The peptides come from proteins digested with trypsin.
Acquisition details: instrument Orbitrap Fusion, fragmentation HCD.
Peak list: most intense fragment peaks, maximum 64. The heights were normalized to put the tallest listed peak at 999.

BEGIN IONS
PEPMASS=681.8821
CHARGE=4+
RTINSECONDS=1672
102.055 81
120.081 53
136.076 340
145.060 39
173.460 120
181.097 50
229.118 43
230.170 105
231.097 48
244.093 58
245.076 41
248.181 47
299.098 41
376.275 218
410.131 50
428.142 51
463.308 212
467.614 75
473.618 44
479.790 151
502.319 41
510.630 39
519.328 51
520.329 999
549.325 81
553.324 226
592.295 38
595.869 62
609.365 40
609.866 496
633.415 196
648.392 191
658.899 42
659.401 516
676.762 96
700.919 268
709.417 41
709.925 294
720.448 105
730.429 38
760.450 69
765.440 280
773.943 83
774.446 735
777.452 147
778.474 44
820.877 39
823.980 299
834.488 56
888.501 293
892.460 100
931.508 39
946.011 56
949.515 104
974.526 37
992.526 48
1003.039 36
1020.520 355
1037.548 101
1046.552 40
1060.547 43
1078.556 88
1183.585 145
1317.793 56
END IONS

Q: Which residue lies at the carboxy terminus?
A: Lysine, K.

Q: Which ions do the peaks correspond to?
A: 102.06: immonium E | 120.08: immonium F | 145.06: internal GS | 229.12: internal EV | 230.17: intact tag | 231.10: internal TE | 244.09: internal GAD | 245.08: internal EN(deam) | 376.28: y1 | 463.31: y2 | 479.79: b5^2 | 502.32: y3-18 | 520.33: y3 | 553.32: b6^2 | 609.87: b7^2 | 633.42: y4 | 659.40: b8^2 | 700.92: b9-18^2 | 709.93: b9^2 | 720.45: y5 | 765.44: b10-18^2 | 774.45: b10^2 | 823.98: b11^2 | 834.49: y7 | 888.50: b12^2 | 931.51: y8-18 | 946.01: b13^2 | 949.52: y8 | 974.53: b14^2 | 1003.04: b15^2 | 1037.55: b16-18^2 | 1046.55: b16^2 | 1060.55: y9-18 | 1078.56: y9 | 1317.79: b8

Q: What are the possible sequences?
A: (tmt)-QK(tmt)GADFLVTEVEN(deam)GGSLGSK(tmt) (confident)

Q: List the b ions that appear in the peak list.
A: b5, b6, b7, b8, b9, b10, b11, b12, b13, b14, b15 and b16.

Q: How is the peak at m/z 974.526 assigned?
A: m/z 974.526: b14^2, the first 14 residues (QKGADFLVTEVENG), charge 2+.

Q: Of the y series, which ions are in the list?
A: y1, y2, y3, y4, y5, y7, y8 and y9.

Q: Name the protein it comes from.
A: Pyruvate kinase PKM (PKM, P14618), residues 187 to 206.